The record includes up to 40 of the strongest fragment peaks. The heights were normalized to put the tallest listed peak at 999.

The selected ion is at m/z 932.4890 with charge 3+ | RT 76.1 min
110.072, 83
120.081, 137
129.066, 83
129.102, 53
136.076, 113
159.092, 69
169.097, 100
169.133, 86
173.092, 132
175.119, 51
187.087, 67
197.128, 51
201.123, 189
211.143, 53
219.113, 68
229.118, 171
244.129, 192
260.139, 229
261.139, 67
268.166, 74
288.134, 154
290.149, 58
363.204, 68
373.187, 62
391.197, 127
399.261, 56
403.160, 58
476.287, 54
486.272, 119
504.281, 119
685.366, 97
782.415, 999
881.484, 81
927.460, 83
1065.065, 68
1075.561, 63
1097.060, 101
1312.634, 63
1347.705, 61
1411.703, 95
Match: TAAFLVPILNQM[+15.9949]YELGHVPPPQSTR
Confidence in the match: very strong
Share of listed intensity explained: 65% | Precursor neutral mass: 2794.445 Da
Fragment assignments:
110.072: immonium H
120.081: immonium F
136.076: immonium Y
169.133: VP-28 internal
173.092: b2
175.119: y1
197.128: VP internal
211.143: PI internal
219.113: AF internal
244.129: b3
290.149: AAF internal
363.204: a4
373.187: b4-18
391.197: b4
476.287: a5
486.272: b5-18
504.281: b5
685.366: y6
782.415: y7
881.484: y8
1065.065: y19-64^2
1075.561: y10
1097.060: y19^2
1347.705: y24^2

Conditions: The sample material stems from Drosophila melanogaster. The protein sample was treated with trypsin for digestion. The instrument in this experiment was Q Exactive; ions were fragmented by HCD.